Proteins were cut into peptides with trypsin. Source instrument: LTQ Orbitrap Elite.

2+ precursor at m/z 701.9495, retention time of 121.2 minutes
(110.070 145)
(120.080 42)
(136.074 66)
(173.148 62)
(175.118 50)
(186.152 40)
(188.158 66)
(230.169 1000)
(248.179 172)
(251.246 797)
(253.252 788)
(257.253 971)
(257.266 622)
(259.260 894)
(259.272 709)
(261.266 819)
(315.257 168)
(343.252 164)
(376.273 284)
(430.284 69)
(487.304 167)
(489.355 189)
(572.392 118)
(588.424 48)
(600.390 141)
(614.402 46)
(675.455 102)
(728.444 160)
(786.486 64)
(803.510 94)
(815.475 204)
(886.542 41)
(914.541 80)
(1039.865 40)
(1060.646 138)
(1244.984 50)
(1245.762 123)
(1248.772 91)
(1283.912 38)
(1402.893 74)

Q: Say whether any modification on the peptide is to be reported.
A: Yes, this peptide carries a TMT 6/10/11-plex tag on the N-terminus and a TMT 6/10/11-plex tag on K9.

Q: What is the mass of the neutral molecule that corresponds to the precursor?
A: Neutral mass = 2 × (m/z − 1.00728) = 1401.884 Da.

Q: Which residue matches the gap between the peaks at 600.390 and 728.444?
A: Subtraction gives 128.054, which matches the residue mass of glutamine (Q) (128.059).

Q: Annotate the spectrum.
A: intact tag = 230.169; y_1 = 376.273; b_6 = 815.475; y_2 = 489.355; a_1 = 315.257; b_3 = 487.304; b_1 = 343.252; b_5 = 728.444; b_4 = 600.390; y_8 = 1060.646; a_4 = 572.392; y_4 = 675.455; y_5 = 803.510; b_7 = 914.541; precursor = 1402.893; b_2 = 430.284; y_5-NH3 = 786.486; y_3 = 588.424

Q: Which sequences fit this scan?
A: [TMT6plex]-ISGIQSVIK[TMT6plex], probability 99%